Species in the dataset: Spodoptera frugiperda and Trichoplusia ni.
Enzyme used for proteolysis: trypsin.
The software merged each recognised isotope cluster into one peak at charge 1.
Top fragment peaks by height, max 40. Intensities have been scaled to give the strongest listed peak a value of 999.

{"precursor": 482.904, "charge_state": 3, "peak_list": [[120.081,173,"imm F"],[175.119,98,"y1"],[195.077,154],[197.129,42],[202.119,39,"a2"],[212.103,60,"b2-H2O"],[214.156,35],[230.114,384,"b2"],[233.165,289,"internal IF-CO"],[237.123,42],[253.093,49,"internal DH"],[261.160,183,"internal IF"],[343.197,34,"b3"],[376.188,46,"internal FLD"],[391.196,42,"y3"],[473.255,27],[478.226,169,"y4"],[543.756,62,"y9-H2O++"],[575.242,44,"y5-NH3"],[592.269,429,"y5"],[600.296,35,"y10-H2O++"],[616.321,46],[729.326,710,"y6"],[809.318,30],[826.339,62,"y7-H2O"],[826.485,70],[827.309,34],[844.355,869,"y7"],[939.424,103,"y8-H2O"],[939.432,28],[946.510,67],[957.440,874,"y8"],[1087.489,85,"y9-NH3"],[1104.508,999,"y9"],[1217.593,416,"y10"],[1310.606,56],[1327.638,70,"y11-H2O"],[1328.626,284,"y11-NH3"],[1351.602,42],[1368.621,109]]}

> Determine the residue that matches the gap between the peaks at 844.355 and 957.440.
It works out to 113.085, which fits leucine or isoleucine (L/I) (residue mass 113.084).

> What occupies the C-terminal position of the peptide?
Arginine (R)

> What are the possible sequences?
TQIFLDHNSSER - very strong

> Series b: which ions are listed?
b2 and b3.